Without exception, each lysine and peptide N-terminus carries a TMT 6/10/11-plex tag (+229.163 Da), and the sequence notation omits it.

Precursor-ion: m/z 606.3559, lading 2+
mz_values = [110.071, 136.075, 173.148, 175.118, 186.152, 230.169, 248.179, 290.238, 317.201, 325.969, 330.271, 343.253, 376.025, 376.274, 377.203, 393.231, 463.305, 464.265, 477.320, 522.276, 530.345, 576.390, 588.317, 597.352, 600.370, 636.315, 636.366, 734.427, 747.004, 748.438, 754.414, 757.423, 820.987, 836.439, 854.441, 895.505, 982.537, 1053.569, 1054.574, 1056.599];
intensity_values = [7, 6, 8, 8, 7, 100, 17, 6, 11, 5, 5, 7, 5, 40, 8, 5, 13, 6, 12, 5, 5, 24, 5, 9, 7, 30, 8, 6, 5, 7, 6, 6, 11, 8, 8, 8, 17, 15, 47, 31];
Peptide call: SFGDLSK [0.99]
Elemental formula: C49[13C]8H92N10[15N]2O16
Intensity explained: 47%
Backbone bonds with an ion: 5 of 6
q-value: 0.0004
Organism: Canis lupus
Measured neutral mass: 1210.697 Da
Order not fixed by the main ion series: G3-D4
Annotation: [(230.17, "cleaved tag"), (317.20, "b1"), (376.27, "y1"), (463.31, "y2"), (464.27, "b2"), (576.39, "y3"), (597.35, "precursor-18^2+"), (636.32, "b4"), (748.44, "y5"), (836.44, "b6"), (895.51, "y6")]

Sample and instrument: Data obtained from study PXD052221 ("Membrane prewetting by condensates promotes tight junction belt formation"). Taxon: Canis lupus familiaris. The sample: strain: MDCK-II. The proteins were cleaved with trypsin. The data come from Orbitrap Fusion Lumos.